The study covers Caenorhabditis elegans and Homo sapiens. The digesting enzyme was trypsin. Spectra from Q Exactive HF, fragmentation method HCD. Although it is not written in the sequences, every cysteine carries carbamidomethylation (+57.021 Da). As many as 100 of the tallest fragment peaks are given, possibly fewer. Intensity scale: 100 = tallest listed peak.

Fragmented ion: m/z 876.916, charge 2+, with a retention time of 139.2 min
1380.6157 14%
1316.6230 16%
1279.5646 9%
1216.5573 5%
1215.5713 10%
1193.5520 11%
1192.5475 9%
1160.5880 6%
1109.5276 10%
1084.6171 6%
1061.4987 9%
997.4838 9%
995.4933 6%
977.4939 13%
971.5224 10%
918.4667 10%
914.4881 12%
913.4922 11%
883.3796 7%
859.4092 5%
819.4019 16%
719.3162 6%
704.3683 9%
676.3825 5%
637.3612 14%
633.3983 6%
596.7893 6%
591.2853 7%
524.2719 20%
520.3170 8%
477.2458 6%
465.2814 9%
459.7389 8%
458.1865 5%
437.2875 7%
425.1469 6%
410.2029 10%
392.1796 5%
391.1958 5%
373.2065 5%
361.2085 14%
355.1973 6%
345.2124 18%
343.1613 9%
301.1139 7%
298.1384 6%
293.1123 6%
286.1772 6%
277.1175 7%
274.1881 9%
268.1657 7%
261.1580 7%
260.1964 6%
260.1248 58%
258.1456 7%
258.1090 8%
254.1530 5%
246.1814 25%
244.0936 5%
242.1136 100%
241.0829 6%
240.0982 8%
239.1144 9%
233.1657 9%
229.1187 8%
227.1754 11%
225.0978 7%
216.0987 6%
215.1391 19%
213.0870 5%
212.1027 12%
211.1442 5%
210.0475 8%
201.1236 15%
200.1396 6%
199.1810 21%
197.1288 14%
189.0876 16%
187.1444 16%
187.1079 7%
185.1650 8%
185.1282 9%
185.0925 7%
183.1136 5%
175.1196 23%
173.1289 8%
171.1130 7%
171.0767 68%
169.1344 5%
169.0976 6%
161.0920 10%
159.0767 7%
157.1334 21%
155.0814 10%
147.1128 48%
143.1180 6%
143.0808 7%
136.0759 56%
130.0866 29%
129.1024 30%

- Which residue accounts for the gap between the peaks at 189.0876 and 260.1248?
  The gap equals 71.0372 and corresponds to alanine (A), which has a residue mass of 71.0371.

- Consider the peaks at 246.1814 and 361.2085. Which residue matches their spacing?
  The gap amounts to 115.0271; the matching residue is aspartate (D) at residue mass 115.0269.

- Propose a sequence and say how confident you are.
  TSAITSMM[+15.9949]NYLYDVK
How sure: 95%
Lower-ranked matches: TSAITSM[+15.9949]MNYLYDVK (prob. 5%)
Positional isomers that this scan does not fully resolve.

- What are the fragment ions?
  129.10  y1-H2O
130.09  y1-NH3
136.08  Imm-Y
147.11  y1
157.13  internal AI-CO
159.08  internal SA
161.09  a2
171.08  b2-H2O
185.13  internal AI
187.14  internal IT-CO
189.09  b2
197.13  internal IT-H2O
215.14  internal IT
242.11  b3-H2O
246.18  y2
260.12  b3
268.17  internal AIT-H2O
286.18  internal AIT
345.21  a4
355.20  b4-H2O
361.21  y3
373.21  b4
391.20  internal NYL
392.18  internal LYD
425.15  internal M[+15.9949]NY
524.27  y4
637.36  y5
1061.50  y8
1192.55  y9
1193.55  y9 isotope
1215.57  y10-CH4SO
1279.56  y10
1316.62  y11-CH4SO
1380.62  y11